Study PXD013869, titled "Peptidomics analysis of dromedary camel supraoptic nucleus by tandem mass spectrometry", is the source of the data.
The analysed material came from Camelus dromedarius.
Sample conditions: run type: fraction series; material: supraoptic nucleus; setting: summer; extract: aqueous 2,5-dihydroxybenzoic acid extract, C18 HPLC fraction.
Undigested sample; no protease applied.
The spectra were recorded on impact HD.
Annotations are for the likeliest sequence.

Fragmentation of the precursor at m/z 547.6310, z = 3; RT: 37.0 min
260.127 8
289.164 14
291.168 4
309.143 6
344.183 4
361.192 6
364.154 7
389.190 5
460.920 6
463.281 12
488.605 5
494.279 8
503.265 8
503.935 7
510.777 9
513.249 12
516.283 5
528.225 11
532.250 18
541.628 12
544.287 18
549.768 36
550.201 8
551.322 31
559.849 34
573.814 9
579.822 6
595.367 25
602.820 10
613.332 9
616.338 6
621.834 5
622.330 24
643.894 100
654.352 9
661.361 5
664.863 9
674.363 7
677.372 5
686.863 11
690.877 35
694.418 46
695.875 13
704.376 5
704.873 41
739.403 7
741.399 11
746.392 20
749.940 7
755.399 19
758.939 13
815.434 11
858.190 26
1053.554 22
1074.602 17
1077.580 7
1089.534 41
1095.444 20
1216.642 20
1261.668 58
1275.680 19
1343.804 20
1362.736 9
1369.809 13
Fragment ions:
739.403: y14²⁺
364.154: b3 +YAE
704.376: b6 +LRA
510.777: b9²⁺ +KST
602.820: b11²⁺ +PS
1261.668: b12 +G
704.873: b13²⁺ +F
755.399: b14²⁺ +T
573.814: y11-H2O²⁺
344.183: b6-NH3²⁺
815.434: b7-NH3
622.330: b12-H2O²⁺
695.875: b13-H2O²⁺
746.392: b14-H2O²⁺
541.628: prec-H2O³⁺
389.190: int. PSGF
Peptide: YAELRAKSTPSGFTL
Certainty: firm, 99%
Molecular formula: C74H117N19O23
Precursor error: +8.6 ppm
Matched intensity: 25%
Bonds covered: 8 of 14
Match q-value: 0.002
Protein match: Creatine kinase B-type (Cadr_000006514, A0A5N4E2R9)
Order not shown by the fragments: A2-E3, L4-A6, K7-T9, P10-S11